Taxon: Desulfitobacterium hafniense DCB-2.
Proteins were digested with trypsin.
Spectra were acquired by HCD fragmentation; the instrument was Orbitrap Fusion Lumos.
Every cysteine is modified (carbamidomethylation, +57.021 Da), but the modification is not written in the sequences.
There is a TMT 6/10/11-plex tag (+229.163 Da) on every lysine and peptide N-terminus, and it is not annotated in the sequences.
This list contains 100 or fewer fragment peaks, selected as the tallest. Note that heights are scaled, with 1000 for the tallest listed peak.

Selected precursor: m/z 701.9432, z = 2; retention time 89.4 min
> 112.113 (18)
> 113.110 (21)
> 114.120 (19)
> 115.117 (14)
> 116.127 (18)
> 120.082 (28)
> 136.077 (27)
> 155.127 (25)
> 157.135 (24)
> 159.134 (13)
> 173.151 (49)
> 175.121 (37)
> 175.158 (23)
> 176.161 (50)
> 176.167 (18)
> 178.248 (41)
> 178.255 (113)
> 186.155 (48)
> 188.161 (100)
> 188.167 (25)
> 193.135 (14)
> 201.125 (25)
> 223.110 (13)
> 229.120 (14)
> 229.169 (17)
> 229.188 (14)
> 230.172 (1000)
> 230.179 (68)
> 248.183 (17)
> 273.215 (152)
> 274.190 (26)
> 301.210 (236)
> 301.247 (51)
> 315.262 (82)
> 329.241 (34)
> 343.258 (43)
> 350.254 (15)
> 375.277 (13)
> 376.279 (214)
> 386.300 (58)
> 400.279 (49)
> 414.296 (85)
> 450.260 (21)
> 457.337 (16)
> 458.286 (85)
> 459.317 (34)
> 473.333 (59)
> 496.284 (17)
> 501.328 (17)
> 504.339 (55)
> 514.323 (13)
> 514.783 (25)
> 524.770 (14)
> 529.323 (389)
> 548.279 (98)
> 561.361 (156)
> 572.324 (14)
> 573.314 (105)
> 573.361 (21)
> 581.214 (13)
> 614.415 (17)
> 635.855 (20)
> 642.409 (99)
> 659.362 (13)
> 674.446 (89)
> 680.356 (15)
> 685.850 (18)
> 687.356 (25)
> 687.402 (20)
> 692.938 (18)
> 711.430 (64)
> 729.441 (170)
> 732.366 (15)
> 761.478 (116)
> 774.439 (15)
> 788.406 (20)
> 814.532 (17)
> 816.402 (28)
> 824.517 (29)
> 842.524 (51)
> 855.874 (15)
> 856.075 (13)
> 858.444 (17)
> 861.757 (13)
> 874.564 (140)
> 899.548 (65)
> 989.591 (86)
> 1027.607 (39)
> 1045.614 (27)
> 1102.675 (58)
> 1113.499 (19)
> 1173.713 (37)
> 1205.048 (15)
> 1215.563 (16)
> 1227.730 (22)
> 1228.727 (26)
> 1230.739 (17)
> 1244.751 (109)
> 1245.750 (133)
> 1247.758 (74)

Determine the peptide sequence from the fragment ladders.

Precursor m/z 701.9432 at 2+ works out to 1401.872 Da neutral mass.

y series, C-terminal end first, starting from the mass of water plus a proton (19.018):
y1 376.279: +357.261 = K(+229.16)
y2 504.339: +128.060 = Q
y3 561.361: +57.022 = G
y4 674.446: +113.085 = L/I
y5 761.478: +87.032 = S
y6 874.564: +113.086 = L/I
y7 989.591: +115.027 = D
y8 1102.675: +113.084 = L/I
Beyond the last y ion, up to the whole peptide (MH+): 300.20 = A with the terminal +229.16

b series, N-terminal end first, starting from the mass of a proton (1.007):
b1 301.210: +300.203 = A with the terminal +229.16
b2 414.296: +113.086 = L/I
b3 529.323: +115.027 = D
b4 642.409: +113.086 = L/I
b5 729.441: +87.032 = S
b6 842.524: +113.083 = L/I
b7 899.548: +57.024 = G
b8 1027.607: +128.059 = Q
Gap between the last b ion and the whole peptide (MH+, less water): 357.26 = K(+229.16)

The matched peptide reads AIDLSLGQK and has a calculated mass of 1401.860 Da. Telling L from I takes more than these masses.

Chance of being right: 0.99
Fragment annotation: tag ion (230.172); b3+ (529.323); b1+ (301.210); y1+ (376.279); b5+ (729.441); y3+ (561.361); a1+ (273.215); y6+ (874.564); y5+ (761.478); b4+ (642.409); y4+ (674.446); y7+ (989.591); b2+ (414.296); b7+ (899.548); b5-H2O+ (711.430); a2+ (386.300); y8+ (1102.675); y2+ (504.339); b6+ (842.524); b8+ (1027.607); b6-H2O+ (824.517); int LS (201.125); p-H2O++ (692.938); a4+ (614.415); a3+ (501.328); a6+ (814.532); int ID (229.120)